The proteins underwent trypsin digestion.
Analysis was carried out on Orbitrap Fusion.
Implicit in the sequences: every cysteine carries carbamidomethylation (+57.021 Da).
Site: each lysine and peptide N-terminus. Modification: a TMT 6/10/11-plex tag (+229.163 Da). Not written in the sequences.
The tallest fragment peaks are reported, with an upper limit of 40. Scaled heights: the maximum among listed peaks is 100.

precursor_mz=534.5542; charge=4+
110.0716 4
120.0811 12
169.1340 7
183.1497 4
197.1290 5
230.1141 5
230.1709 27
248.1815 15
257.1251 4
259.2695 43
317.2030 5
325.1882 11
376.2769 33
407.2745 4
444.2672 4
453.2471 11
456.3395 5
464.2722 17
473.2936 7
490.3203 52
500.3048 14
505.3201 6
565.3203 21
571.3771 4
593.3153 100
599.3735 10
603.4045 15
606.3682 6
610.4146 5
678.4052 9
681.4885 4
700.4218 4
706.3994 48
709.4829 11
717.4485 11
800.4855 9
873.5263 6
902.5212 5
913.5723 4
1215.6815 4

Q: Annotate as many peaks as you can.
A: 120.08 [immonium F] | 169.13 [PV-CO internal] | 197.13 [PV internal] | 230.17 [tag ion] | 257.13 [QQ internal] | 317.20 [b1] | 325.19 [PVQ internal] | 376.28 [y1] | 453.25 [PVQQ internal] | 464.27 [b2] | 473.29 [y2-NH3] | 490.32 [y2] | 565.32 [a3] | 593.32 [b3] | 603.40 [y3] | 678.41 [a4] | 700.42 [y4-NH3] | 706.40 [b4] | 717.45 [y4] | 800.49 [y5-CH4SO] | 902.52 [b6] | 913.57 [y6-CH4SO]

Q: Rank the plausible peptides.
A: SFEIPVQQLM[+15.9949]NLNK (prob. 99%)
Probable second peptide in the scan: GVNVPGVSVNLPGITEK, 4+, precursor 535.32. Ions: 500.30 [b3] | 505.32 [y2] | 599.37 [b4] | 606.37 [y3] | 873.53 [y6]